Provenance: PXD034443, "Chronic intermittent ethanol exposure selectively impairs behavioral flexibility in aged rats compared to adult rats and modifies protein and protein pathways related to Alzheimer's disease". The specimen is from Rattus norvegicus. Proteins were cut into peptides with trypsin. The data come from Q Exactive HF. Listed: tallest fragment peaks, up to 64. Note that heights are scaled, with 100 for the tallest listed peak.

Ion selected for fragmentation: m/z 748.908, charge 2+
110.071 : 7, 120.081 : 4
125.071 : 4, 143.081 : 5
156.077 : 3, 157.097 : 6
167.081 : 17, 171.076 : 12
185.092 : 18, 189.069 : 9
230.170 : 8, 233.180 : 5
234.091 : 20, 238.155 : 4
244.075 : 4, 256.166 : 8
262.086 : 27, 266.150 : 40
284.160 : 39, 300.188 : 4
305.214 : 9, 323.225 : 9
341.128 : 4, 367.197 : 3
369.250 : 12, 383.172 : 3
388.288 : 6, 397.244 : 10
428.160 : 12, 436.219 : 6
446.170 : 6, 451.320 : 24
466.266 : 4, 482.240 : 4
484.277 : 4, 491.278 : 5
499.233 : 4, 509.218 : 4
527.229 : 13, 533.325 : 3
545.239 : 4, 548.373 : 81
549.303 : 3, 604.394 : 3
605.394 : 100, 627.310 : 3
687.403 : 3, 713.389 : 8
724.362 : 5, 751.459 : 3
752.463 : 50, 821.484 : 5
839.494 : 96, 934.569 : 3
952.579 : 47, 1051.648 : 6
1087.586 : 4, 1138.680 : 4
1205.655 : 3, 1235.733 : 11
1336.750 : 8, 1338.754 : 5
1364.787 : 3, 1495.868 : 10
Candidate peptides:
- C[+57.0215]TPSVISFGPK[+304.2071]	99%
Elemental formula: C61[13C]7H110N14[15N]2O19S
Calculated mass: 1495.8029 Da
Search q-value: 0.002
Order not fixed by the main ion series: C1-T2
Assigned peaks: [(605.39, "y3"), (839.49, "y5"), (548.37, "y2"), (752.46, "y4"), (952.58, "y6"), (266.15, "int PSV-H2O"), (284.16, "int PSV"), (262.09, "b2"), (451.32, "y1"), (234.09, "a2"), (185.09, "int PS"), (167.08, "int PS-H2O"), (527.23, "b5-H2O"), (428.16, "b4-H2O"), (1235.73, "y9"), (397.24, "int PSVI"), (305.21, "intact tag"), (446.17, "b4"), (1051.65, "y7"), (157.10, "int PS-CO"), (821.48, "y5-H2O"), (484.28, "int PSVIS"), (244.08, "b2-H2O"), (341.13, "b3-H2O"), (545.24, "b5"), (120.08, "F immonium"), (1138.68, "y8"), (934.57, "y6-H2O")]